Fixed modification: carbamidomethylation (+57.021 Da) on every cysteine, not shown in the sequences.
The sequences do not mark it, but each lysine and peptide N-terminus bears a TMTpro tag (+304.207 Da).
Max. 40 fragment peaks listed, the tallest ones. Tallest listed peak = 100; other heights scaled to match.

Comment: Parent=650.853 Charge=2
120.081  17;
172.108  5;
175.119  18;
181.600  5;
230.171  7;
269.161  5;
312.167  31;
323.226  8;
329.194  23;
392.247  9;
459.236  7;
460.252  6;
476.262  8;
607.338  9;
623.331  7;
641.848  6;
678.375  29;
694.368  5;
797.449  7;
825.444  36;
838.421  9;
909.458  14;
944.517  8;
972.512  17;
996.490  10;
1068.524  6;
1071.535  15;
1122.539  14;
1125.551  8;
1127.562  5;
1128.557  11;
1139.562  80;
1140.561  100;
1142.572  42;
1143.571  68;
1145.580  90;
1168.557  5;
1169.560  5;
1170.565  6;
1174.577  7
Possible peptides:
1. SAGSAFFPGR, probability 99%
Elemental formula: C53[13C]7H90N14[15N]2O16
Calculated monoisotopic mass: 1299.6896 Da
Intensity explained: 34%
Bonds covered: 7 of 9
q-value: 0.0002
Order not shown by the fragments: G3-S4, P8-G9
Assignments: 175.119 (y_1), 329.194 (y_3), 476.262 (y_4), 623.331 (y_5), 312.167 (y_5++), 694.368 (y_6), 838.421 (y_8), 909.458 (y_9), 392.247 (b_1), 607.338 (b_4), 678.375 (b_5), 825.444 (b_6), 972.512 (b_7), 459.236 (y_4-NH3), 797.449 (a_6), 944.517 (a_7), 641.848 (precursor-H2O++), 120.081 (Imm-F)

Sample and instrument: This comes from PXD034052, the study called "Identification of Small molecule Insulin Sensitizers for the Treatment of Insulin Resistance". The biological source of the sample is Mus musculus. Experimental condition: multiplex: pooled TMTpro-16plex channels of mixed experimental conditions. Digestion was done with trypsin. The peptide ions were fragmented by HCD; the mass spectrometer was Orbitrap Eclipse.